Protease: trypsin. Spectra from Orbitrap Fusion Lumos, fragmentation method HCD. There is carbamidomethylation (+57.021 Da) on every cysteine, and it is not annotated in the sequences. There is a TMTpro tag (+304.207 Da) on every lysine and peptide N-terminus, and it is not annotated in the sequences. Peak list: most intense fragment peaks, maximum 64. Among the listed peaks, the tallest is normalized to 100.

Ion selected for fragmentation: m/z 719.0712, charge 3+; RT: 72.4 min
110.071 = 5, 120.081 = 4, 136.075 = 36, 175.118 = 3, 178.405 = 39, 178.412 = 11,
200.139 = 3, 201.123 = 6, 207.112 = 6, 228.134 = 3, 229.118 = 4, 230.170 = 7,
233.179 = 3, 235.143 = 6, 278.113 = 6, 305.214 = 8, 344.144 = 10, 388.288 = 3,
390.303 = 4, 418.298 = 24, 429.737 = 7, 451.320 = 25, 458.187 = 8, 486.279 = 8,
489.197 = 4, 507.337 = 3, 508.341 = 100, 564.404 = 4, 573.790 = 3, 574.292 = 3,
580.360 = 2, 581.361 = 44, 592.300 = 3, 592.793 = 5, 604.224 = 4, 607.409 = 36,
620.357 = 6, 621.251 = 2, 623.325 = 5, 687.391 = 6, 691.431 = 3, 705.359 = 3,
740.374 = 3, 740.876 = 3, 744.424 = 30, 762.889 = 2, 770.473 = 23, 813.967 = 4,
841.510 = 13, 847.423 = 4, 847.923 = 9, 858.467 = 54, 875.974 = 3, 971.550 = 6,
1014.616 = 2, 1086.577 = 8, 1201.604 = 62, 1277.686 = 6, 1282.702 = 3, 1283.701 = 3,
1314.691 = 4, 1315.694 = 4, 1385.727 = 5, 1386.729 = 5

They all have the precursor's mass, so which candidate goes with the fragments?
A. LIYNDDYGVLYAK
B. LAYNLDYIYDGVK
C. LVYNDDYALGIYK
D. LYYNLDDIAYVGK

Answer: D
The b and y ion matches total 3 for A, 3 for B, 2 for C and 14 for D.

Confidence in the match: high
Fragment assignments:
136.075: immonium Y
200.139: NL-CO internal
201.123: LD-CO internal
228.134: NL internal
229.118: LD internal
278.113: YN internal
305.214: tag ion
344.144: LDD internal
390.303: a1+
418.298: b1+
451.320: y1+
458.187: NLDD internal
508.341: y2+
581.361: b2+
607.409: y3+
744.424: b3+
770.473: y4+
841.510: y5+
858.467: b4+
971.550: b5+
1086.577: b6+
1201.604: b7+
1314.691: b8+
1315.694: b8+ isotope
1385.727: b9+
1386.729: b9+ isotope